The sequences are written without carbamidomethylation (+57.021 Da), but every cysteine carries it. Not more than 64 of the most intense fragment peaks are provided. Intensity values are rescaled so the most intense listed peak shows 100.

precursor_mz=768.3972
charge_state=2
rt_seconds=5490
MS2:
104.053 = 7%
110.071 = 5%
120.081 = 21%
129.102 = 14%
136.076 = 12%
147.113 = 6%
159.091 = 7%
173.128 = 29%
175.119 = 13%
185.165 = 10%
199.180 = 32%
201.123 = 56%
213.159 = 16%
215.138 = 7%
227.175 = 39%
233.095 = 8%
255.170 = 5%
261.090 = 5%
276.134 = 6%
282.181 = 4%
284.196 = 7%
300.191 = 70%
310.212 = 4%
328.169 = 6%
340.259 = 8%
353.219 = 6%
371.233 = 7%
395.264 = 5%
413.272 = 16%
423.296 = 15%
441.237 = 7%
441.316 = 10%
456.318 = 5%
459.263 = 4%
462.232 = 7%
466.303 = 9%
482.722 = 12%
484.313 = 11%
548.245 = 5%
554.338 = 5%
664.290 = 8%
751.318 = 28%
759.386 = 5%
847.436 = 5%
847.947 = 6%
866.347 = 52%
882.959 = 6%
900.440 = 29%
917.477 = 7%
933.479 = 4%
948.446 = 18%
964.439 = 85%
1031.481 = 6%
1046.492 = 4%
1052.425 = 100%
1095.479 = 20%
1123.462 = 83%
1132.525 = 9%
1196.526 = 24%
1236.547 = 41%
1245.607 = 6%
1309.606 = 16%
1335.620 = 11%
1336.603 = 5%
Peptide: LILTMPETM(+15.99)SVER
Estimated confidence: fairly confident
Elemental formula: C65H114N16O22S2; Monoisotopic mass: 1534.7735 Da; Precursor error: +4.1 ppm; Bond coverage: 5 of 12; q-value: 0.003; Observed mass: 1534.780 Da
Explained peaks: 104.053 Imm-M; 175.119 y_1; 199.180 a_2; 227.175 b_2; 340.259 b_3; 423.296 b_4-H2O; 459.263 int. ILTM; 482.722 y_8++; 548.245 y_9++; 554.338 b_5-H2O; 759.386 precursor-H2O++; 900.440 y_8-CH4SO; 964.439 y_8; 1031.481 y_9-CH4SO; 1095.479 y_9; 1132.525 y_10-CH4SO; 1196.526 y_10; 1245.607 y_11-CH4SO; 1309.606 y_11
Another precursor seems to contribute: SIVLAWDSSDEASR, 2+, precursor 768.36. Ions: 201.123 b_2; 300.191 b_3; 413.272 b_4; 462.232 y_4; 484.313 b_5; 664.290 y_6; 751.318 y_7; 866.347 y_8; 1052.425 y_9; 1123.462 y_10; 1236.547 y_11; 1335.620 y_12

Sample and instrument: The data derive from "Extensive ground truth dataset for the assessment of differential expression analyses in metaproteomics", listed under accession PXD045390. Cleavage enzyme: trypsin. The instrument in this experiment was Orbitrap Exploris 480; ions were fragmented by HCD.